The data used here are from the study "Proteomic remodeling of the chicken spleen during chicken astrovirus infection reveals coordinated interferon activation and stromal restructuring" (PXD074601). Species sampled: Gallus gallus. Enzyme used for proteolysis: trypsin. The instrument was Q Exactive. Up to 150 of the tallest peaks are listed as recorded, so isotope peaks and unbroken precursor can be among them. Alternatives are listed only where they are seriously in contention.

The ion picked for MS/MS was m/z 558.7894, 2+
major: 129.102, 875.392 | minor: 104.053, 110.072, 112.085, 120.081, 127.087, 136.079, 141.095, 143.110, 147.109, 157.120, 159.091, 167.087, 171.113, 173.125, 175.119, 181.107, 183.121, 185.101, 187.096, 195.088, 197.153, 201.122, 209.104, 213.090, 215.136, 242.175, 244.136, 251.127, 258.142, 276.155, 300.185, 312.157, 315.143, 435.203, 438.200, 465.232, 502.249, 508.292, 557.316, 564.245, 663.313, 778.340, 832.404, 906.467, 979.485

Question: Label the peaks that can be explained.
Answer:
104.053  Imm-M
175.119  y1
312.157  int PDV
435.203  y3
438.200  y7++
502.249  y8++
564.245  y4
663.313  y5
778.340  y6
875.392  y7

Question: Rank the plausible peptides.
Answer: LKPDVEMER (99%)